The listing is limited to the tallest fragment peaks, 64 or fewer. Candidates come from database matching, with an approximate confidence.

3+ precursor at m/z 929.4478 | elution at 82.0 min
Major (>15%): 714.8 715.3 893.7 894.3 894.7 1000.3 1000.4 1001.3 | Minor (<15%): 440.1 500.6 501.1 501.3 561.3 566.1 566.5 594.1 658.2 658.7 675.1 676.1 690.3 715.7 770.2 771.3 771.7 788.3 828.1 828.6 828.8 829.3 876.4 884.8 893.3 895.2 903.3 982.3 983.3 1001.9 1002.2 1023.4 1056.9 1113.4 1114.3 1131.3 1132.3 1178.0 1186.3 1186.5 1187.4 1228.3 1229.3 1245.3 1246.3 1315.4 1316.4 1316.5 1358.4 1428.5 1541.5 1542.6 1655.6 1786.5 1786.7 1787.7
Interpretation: (tmtpro)-EQQN(deam)AFYEILNMPN(deam)LNEEQR [65%]; else (tmtpro)-EQ(deam)QNAFYEILNMPN(deam)LNEEQR [20%]; else (tmtpro)-EQQ(deam)NAFYEILNMPN(deam)LNEEQR [5%]
From protein: Immunoglobulin G-binding protein A (spa, P38507)
Organism: Staphylococcus aureus
Observed mass: 2785.322 Da
Peak assignments, taking the likeliest candidate: y4 (561.3), y5 (675.1), y7 (903.3), y8 (1000.3), y8++ (500.6), y9 (1131.3), y9++ (566.1), y10 (1245.3), y11 (1358.4), b3 (690.3), b5 (876.4), b6 (1023.4), b7 (1186.5), b8 (1315.4), b8++ (658.7), b9 (1428.5), b9++ (714.8), b10 (1541.5), b10++ (771.7), b11 (1655.6), b12 (1786.5), b12++ (893.7), b17++ (1178.0), y6-H2O (770.2), b12-H2O++ (884.8), y5 M+1 (676.1), b7 M+1 (1187.4), y10 M+1 (1246.3), b8 M+1 (1316.4), b10 M+1 (1542.6)

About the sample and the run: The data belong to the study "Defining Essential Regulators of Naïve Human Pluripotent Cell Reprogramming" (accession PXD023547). The sample under study is from Homo sapiens. Recorded for this sample: material: pluripotent stem cell chromatin; extract: anti-PCGF3+5 chromatin immunoprecipitation (RIME). Protein digestion was performed with trypsin. Acquired on Orbitrap Fusion Lumos with CID. Expect fragment mass errors of up to 0.5 m/z.